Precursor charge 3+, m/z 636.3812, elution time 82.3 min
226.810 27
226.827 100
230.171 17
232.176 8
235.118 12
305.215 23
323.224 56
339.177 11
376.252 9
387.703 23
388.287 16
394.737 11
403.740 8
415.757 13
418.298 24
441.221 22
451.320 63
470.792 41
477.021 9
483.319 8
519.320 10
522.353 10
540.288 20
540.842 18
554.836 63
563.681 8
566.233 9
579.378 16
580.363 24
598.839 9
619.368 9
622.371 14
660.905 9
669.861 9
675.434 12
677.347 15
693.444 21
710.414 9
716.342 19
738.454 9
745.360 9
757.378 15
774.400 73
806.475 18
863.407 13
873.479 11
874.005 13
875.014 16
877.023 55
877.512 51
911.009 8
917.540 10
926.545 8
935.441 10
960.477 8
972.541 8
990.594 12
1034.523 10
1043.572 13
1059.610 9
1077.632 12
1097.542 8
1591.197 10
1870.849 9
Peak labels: y1 at 451.320, y2 at 580.363, y3 at 693.444, y4++ at 415.757, y5 at 917.540, b1 at 418.298, b4 at 675.434, b5 at 806.475, b6 at 877.512, b7 at 990.594, b8 at 1077.632, b8-H2O at 1059.610, b9-H2O++ at 598.839, whole tag at 305.215
Rank 1: (+304.21)-LGLSMALSHLQ(+0.98)K(+304.21) (near certain)
Formula: C73[13C]14H149N17[15N]4O23S; Theoretical neutral mass: 1906.1207 Da; Precursor error: +0.6 ppm; Share of listed intensity explained: 25%; Order taken from the database: G2-S4

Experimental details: The proteins had been digested by trypsin. The instrument in this experiment was Orbitrap Fusion Lumos.